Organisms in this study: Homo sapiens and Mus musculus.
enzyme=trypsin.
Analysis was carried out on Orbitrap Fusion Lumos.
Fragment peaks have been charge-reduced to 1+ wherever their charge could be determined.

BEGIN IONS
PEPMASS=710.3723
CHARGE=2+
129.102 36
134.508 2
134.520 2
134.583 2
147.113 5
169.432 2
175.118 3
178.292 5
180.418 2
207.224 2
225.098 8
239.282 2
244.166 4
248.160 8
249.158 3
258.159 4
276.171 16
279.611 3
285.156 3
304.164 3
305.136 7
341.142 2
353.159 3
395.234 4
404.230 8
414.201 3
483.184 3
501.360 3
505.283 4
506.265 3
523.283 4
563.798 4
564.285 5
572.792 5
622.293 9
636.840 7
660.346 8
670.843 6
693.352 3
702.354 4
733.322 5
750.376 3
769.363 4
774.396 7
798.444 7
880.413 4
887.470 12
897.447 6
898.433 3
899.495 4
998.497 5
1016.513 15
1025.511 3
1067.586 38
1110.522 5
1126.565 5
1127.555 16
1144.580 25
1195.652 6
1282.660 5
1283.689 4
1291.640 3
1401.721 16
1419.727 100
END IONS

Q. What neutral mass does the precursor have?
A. The expression (m/z − 1.00728) × 2 evaluates to 1418.730 Da.

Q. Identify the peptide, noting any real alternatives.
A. FKQELNHQFTK, secure

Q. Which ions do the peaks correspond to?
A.
129.102,y1-H2O
147.113,y1
248.160,y2
258.159,b2-H2O
276.171,b2
395.234,y3
404.230,b3
505.283,y4-H2O
506.265,y4-NH3
523.283,y4
564.285,y9-NH3^2
572.792,y9^2
636.840,y10^2
660.346,y5
774.396,y6
887.470,y7
897.447,b7
998.497,y8-H2O
1016.513,y8
1025.511,b8
1126.565,y9-H2O
1127.555,y9-NH3
1144.580,y9